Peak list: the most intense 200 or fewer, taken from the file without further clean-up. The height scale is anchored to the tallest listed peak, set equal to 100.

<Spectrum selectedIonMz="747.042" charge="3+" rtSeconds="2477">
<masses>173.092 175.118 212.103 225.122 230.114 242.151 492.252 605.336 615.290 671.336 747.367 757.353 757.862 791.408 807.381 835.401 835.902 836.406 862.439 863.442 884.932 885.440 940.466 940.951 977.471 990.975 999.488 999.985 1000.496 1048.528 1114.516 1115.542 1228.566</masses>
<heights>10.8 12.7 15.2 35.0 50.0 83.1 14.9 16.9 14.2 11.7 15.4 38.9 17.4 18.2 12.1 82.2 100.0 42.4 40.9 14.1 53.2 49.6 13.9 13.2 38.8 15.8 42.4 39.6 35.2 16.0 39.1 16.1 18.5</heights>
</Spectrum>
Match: LQTQVGVGDINHDAGEIGYPR
Probability correct: 0.99
PTMs: none
Formula: C96H151N29O33
Calculated monoisotopic mass: 2238.1029 Da
Intensity explained: 91%
Bond coverage: 13 of 20
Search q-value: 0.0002
Order not shown by the fragments: L1-Q2, T3-Q4, G6-V7, G8-D9, G15-E16, G18-P20
Assignments: y1+ (175.12), QT-H2O internal (212.10), b2-NH3+ (225.12), QT internal (230.11), b2+ (242.15), y4+ (492.25), y5+ (605.34), y12++ (671.34), y14++ (757.35), y14++ M+1 (757.86), y7+ (791.41), y16++ (835.40), y16++ M+1 (835.90), y16++ M+2 (836.41), y8+ (862.44), y8+ M+1 (863.44), y17++ (884.93), y17++ M+1 (885.44), y18-NH3++ (940.47), y9+ (977.47), y19-NH3++ (990.98), y19++ (999.49), y19++ M+1 (999.99), y19++ M+2 (1000.50), y10+ (1114.52), y11+ (1228.57)

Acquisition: Sample conditions: organism: biofilm bacterial community (Sphingomonas, Caulobacter, Acidovorax); material: biofilm scraped from pool wall; setting: storage pool for radioactive materials in a nuclear facility. Enzyme used for proteolysis: trypsin. The experiment used Q Exactive HF as its mass spectrometer.